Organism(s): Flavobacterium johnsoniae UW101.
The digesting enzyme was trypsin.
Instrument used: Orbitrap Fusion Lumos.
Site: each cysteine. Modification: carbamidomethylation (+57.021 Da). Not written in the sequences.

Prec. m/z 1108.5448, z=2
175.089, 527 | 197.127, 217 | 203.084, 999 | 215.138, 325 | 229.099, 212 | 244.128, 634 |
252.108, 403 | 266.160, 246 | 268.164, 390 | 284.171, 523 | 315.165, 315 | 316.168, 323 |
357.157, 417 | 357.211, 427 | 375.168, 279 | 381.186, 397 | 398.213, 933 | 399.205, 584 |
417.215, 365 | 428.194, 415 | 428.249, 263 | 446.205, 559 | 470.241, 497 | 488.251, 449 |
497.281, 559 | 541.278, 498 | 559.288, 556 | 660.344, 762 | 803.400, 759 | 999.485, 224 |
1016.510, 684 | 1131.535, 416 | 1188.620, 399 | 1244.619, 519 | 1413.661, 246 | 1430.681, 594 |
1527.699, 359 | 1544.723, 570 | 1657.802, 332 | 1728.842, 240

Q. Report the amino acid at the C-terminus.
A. Lysine, symbol K.

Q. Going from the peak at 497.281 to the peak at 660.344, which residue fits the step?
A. Subtraction gives 163.063, which matches the residue mass of tyrosine (Y) (163.063).

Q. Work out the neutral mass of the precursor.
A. Neutral mass: 2215.075 Da; formula: (m/z − 1.00728) × 2.

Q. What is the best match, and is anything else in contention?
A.
#1 AMITAALNGELDNVE[+14.0157]YVNHK (probable)

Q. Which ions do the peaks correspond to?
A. 175.089 a2; 197.127 int. IT-H2O; 203.084 b2; 215.138 int. IT; 244.128 int. TAA; 252.108 int. NH; 266.160 y2-H2O; 284.171 y2; 316.168 b3; 357.211 int. ITAA; 381.186 y3-NH3; 398.213 y3; 399.205 b4-H2O; 417.215 b4; 470.241 b5-H2O; 488.251 b5; 497.281 y4; 541.278 b6-H2O; 559.288 b6; 660.344 y5; 803.400 y6; 999.485 y8-NH3; 1016.510 y8; 1131.535 y9; 1244.619 y10; 1413.661 y12-NH3; 1430.681 y12; 1527.699 y13-NH3; 1544.723 y13; 1657.802 y14; 1728.842 y15

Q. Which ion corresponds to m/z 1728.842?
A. The peak at m/z 1728.842 comes from y15, that is, the last 15 residues (ALNGELDNVEYVNHK), charge 1+.